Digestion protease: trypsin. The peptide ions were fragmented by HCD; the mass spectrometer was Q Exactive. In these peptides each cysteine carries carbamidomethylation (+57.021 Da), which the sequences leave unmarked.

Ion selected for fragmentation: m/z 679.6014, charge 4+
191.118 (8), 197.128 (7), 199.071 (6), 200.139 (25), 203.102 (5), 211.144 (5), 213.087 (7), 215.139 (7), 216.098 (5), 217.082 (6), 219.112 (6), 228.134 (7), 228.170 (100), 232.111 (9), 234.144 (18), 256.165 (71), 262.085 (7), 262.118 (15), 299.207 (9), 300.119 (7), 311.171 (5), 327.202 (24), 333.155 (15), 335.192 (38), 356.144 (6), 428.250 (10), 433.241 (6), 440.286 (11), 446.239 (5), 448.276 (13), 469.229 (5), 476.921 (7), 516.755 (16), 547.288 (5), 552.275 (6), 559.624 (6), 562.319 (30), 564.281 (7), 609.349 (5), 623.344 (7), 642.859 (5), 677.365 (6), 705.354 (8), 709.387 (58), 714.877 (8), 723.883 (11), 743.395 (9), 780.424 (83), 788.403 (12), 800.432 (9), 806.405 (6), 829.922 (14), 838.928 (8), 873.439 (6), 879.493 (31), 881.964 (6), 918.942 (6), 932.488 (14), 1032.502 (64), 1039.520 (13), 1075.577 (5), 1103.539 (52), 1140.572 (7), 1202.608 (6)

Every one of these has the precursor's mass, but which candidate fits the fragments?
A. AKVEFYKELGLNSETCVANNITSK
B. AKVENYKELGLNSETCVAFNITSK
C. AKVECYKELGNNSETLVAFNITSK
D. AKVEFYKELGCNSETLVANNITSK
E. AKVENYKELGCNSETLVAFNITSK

AKVENYKELGLNSETCVAFNITSK, choice B. Matched fragment ions of the b and y series: 8 for A, 20 for B, 12 for C, 8 for D and 14 for E.

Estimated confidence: 99%
Ions assigned: 234.144 [y2] | 335.192 [y3] | 448.276 [y4] | 562.319 [y5] | 709.387 [y6] | 780.424 [y7] | 879.493 [y8] | 1039.520 [y9] | 1140.572 [y10] | 200.139 [b2] | 299.207 [b3] | 428.250 [b4] | 705.354 [b6] | 1075.577 [b9] | 623.344 [b11++] | 723.883 [b13++] | 788.403 [b14++] | 838.928 [b15++] | 559.624 [b15+++] | 918.942 [b16++] | 714.877 [b13-H2O++] | 829.922 [b15-H2O++] | 677.365 [a6] | 191.118 [internal AF-CO] | 197.128 [internal IT-H2O] | 199.071 [internal SE-H2O] | 215.139 [internal IT] | 217.082 [internal SE] | 219.112 [internal AF] | 228.134 [internal LN] | 228.170 [internal KV] | 262.085 [internal TC] | 262.118 [internal FN] | 333.155 [internal AFN] | 446.239 [internal AFNI]